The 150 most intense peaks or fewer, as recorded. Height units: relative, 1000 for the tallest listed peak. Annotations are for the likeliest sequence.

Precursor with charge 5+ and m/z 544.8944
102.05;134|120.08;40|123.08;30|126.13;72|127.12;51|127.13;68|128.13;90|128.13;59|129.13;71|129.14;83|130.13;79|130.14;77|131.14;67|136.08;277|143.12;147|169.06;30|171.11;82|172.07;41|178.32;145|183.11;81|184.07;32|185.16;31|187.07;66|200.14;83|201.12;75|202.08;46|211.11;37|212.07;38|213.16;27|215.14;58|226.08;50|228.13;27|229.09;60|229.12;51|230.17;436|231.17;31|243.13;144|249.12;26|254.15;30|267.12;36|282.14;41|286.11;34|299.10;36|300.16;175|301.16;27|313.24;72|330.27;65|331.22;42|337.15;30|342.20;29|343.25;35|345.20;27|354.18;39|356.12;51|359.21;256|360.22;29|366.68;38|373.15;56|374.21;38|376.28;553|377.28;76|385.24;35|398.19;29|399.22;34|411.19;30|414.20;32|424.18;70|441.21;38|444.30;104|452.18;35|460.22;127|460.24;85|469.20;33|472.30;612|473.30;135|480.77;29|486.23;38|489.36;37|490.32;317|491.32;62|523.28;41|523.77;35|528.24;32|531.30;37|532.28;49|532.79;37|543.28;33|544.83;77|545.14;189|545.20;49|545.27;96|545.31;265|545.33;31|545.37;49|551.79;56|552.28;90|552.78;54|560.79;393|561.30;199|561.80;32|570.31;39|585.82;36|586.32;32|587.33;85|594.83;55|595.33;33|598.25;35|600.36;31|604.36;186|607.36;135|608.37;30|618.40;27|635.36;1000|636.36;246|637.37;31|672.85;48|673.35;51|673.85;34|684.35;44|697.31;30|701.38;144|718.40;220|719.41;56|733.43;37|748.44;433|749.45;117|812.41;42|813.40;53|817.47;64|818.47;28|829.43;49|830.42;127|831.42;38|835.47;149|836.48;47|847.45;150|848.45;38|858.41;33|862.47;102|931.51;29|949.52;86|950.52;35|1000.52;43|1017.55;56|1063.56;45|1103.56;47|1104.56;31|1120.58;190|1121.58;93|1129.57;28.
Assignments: [(376.28, "y1+"), (490.32, "y2+"), (604.36, "y3+"), (718.40, "y4+"), (847.45, "y5+"), (480.77, "y6++"), (1017.55, "y7+"), (359.21, "b1+"), (472.30, "b2+"), (635.36, "b3+"), (748.44, "b4+"), (835.47, "b5+"), (949.52, "b6+"), (1063.56, "b7+"), (1120.58, "b8+"), (587.33, "y3-NH3+"), (701.38, "y4-NH3+"), (829.43, "y5-H2O+"), (830.42, "y5-NH3+"), (1000.52, "y7-NH3+"), (1129.57, "y8-NH3+"), (817.47, "b5-H2O+"), (931.51, "b6-H2O+"), (1103.56, "b8-NH3+"), (331.22, "a1+"), (444.30, "a2+"), (607.36, "a3+"), (143.12, "int GI-CO"), (169.06, "int EG-H2O"), (171.11, "int GI"), (172.07, "int NG"), (183.11, "int LS-H2O"), (184.07, "int SN-H2O"), (185.16, "int VI-CO"), (187.07, "int EG"), (201.12, "int LS"), (202.08, "int SN"), (211.11, "int EV-H2O"), (213.16, "int VI"), (215.14, "int IE-CO"), (229.09, "int NN"), (229.12, "int EV"), (243.13, "int IE"), (282.14, "int GIE-H2O"), (286.11, "int NNG"), (300.16, "int GIE"), (342.20, "int IEV"), (373.15, "int SNNG"), (399.22, "int GIEV"), (414.20, "int NGIE"), (102.05, "immonium E"), (136.08, "immonium Y"), (230.17, "whole tag"), (126.13, "reporter"), (127.12, "reporter"), (127.13, "reporter"), (128.13, "reporter"), (128.13, "reporter"), (129.13, "reporter"), (129.14, "reporter"), (130.13, "reporter"), (130.14, "reporter"), (131.14, "reporter"), (231.17, "whole tag M+1"), (301.16, "int GIE M+1"), (360.22, "b1+ M+1"), (377.28, "y1+ M+1"), (473.30, "b2+ M+1"), (491.32, "y2+ M+1"), (608.37, "a3+ M+1"), (636.36, "b3+ M+1"), (637.37, "b3+ M+2"), (719.41, "y4+ M+1"), (749.45, "b4+ M+1"), (818.47, "b5-H2O+ M+1"), (831.42, "y5-NH3+ M+1"), (836.48, "b5+ M+1"), (848.45, "y5+ M+1"), (950.52, "b6+ M+1"), (1104.56, "b8-NH3+ M+1"), (1121.58, "b8+ M+1")]
Hits:
1. (tmt)-ELYLSNNGIEVIEGLENNNK(tmt), probability 99%
PTMs: a TMT 6/10/11-plex tag on the N-terminus and a TMT 6/10/11-plex tag on K20 | Formula: C113[13C]8H196N28[15N]2O40 | Monoisotopic mass: 2719.4434 Da | Intensity explained: 69% | Cleavages seen: 15 of 19 | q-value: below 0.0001 | Organism: Mus musculus | Measured neutral mass: 2719.436 Da

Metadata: Derived from Mus musculus. Sample details: strain: C57BL/6J; material: quadriceps muscle; extract: TiO2 phosphopeptide enrichment (acetyl-lysine flow-through); sex: female; mixed groups: young, aged, aged + Corylin, pooled reference. The digesting enzyme was trypsin. Measured on Orbitrap Fusion Lumos.